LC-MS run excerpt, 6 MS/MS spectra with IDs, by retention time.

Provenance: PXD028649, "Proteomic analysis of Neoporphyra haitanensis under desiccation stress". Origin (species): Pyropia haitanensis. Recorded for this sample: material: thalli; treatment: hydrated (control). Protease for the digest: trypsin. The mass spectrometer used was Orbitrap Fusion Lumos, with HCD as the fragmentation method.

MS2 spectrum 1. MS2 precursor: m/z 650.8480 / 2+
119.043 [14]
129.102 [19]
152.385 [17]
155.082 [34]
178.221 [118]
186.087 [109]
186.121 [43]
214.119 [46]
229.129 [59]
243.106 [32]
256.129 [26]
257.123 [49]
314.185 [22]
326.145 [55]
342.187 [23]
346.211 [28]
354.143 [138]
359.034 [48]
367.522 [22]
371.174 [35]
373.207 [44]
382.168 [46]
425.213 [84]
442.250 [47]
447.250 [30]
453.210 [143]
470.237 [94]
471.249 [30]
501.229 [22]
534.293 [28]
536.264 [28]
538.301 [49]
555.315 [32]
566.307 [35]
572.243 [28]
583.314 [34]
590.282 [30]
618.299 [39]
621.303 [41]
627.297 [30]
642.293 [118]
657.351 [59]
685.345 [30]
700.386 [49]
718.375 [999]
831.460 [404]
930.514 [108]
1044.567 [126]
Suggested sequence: GAGANVIPSSTGAAK (near certain, 99%)
Modifications: none | Calculated monoisotopic mass: 1299.6783 Da | Precursor neutral mass: 1299.681 Da | Residues the ladder does not order: G1-G3, P8-S9, G12-K15
Ions assigned:
mz,ion
129.102,y1-H2O
186.087,b3
214.119,int NV
229.129,a4
257.123,b4
346.211,y4
354.143,b5-NH3
371.174,b5
447.250,y5
453.210,b6-NH3
470.237,b6
501.229,int PSSTGA
534.293,y6
583.314,b7
718.375,y8
831.460,y9
930.514,y10
1044.567,y11

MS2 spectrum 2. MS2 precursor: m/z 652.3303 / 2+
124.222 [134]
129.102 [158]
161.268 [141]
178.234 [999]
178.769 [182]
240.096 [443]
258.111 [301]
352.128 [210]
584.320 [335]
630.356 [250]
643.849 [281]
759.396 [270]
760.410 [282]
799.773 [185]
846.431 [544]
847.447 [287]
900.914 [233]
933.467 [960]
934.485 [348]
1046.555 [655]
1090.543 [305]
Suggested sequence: EQLSSEAIEAAR (very likely, 90%)
Modifications: none | Calculated monoisotopic mass: 1302.6416 Da | Protein: Uncharacterized protein (I4F81_001929, A0ACC3BPA3) | Precursor neutral mass: 1302.646 Da | Residues the ladder does not order: E1-Q2, A7-R12
Ions assigned:
mz,ion
240.096,b2-H2O
258.111,b2
630.356,y6
759.396,y7
846.431,y8
933.467,y9
1046.555,y10

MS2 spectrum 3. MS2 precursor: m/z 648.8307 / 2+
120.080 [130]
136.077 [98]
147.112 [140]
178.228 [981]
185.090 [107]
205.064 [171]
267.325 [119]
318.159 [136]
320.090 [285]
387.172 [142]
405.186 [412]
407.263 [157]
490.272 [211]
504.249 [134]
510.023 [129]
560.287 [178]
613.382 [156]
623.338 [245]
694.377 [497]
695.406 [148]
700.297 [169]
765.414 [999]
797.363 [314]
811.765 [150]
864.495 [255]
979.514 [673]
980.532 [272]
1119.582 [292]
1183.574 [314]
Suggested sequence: IGM[Oxidation]DVAASEFLK (near certain, 99%)
Modifications: oxidation on M3 | Calculated monoisotopic mass: 1295.6431 Da | Protein: Uncharacterized protein (I4F81_000164, A0ACC3BJ79) | Precursor neutral mass: 1295.647 Da | Residues the ladder does not order: G2-M3, S8-E9, F10-L11
Ions assigned:
mz,ion
120.080,F immonium
147.112,y1
205.064,int GM[Oxidation]
320.090,int GM[Oxidation]D
407.263,y3
623.338,y5
694.377,y6
765.414,y7
864.495,y8
979.514,y9
1183.574,y11

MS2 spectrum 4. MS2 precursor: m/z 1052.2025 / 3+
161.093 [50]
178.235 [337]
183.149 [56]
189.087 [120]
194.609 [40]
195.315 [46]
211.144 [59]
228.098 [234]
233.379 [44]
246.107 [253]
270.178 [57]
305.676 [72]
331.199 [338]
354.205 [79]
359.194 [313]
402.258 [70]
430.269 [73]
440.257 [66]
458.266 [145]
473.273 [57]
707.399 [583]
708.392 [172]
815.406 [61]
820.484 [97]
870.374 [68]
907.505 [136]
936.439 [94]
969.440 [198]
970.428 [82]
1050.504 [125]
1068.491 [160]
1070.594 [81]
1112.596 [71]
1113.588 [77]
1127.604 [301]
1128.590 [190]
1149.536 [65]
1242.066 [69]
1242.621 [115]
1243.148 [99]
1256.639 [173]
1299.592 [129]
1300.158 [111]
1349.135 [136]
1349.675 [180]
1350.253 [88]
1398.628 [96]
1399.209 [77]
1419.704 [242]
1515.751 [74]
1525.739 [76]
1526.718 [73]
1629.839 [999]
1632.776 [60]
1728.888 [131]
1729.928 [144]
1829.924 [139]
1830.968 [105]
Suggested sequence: TSGIVVDSGDGVTHTVPIYEGYSLPHAVQR (near certain, 99%)
Modifications: none | Calculated monoisotopic mass: 3153.5731 Da | Precursor neutral mass: 3153.586 Da | Residues the ladder does not order: T1-S2, V6-D10, G11-H14, P17-I18, H26-R30
Ions assigned:
mz,ion
161.093,a2
183.149,int PI-CO
189.087,b2
211.144,int PI
228.098,b3-H2O
246.107,b3
305.676,y5 2+
331.199,a4
354.205,y6 2+
359.194,b4
430.269,a5
440.257,b5-H2O
458.266,b5
473.273,int VPIY
707.399,y6
820.484,y7
907.505,y8
1070.594,y9
1112.596,y20 2+
1127.604,y10
1256.639,y11
1419.704,y12
1515.751,y13-NH3
1525.739,b16
1629.839,y14
1728.888,y15
1829.924,y16

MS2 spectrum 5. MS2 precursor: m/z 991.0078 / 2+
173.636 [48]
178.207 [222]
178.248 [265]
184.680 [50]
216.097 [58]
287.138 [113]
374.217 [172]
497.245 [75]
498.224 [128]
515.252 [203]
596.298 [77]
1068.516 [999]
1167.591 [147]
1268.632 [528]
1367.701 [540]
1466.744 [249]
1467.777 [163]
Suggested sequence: EVTNAVVTVPAYFTDAQR (very likely, 90%)
Modifications: none | Calculated monoisotopic mass: 1979.9953 Da | Precursor neutral mass: 1980.001 Da | Residues the ladder does not order: E1-A5, P10-D15, A16-R18
Ions assigned:
mz,ion
216.097,int TN
287.138,int TNA
374.217,y3
497.245,b5-H2O
498.224,b5-NH3
515.252,b5
596.298,b6-H2O
1068.516,y9
1167.591,y10
1268.632,y11
1367.701,y12

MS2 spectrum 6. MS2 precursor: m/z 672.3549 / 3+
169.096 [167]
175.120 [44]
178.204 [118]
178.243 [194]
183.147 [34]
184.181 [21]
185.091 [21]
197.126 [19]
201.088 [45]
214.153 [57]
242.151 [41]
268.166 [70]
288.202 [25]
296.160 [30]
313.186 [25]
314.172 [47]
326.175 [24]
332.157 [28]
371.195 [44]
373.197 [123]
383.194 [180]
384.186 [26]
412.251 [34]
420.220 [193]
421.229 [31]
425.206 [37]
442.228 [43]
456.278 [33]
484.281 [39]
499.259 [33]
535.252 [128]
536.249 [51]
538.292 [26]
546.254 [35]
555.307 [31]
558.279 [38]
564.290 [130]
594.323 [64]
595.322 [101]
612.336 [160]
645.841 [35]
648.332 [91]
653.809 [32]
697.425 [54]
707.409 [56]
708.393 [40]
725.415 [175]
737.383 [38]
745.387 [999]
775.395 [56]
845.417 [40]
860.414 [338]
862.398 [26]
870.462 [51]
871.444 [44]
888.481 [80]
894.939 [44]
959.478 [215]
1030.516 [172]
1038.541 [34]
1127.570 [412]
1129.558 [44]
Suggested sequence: QIAELGIYPAVDPLDSASR (near certain, 99%)
Modifications: none | Calculated monoisotopic mass: 2014.0371 Da | Protein: Uncharacterized protein (I4F81_006437, A0ACC3C0N1) | Precursor neutral mass: 2014.043 Da | Residues the ladder does not order: Q1-I2, S16-S18
Ions assigned:
mz,ion
169.096,int PA
175.120,y1
201.088,int AE
214.153,a2
242.151,b2
268.166,int PAV
296.160,b3-NH3
313.186,b3
314.172,int IAE
371.195,int AELG
373.197,y7 2+
383.194,int PAVD
420.220,y4
425.206,b4-NH3
442.228,b4
535.252,y5
538.292,b5-NH3
555.307,b5
564.290,y11 2+
594.323,b6-H2O
612.336,b6
648.332,y6
697.425,a7
707.409,b7-H2O
708.393,b7-NH3
725.415,b7
745.387,y7
860.414,y8
870.462,b8-H2O
871.444,b8-NH3
888.481,b8
959.478,y9
1030.516,y10
1127.570,y11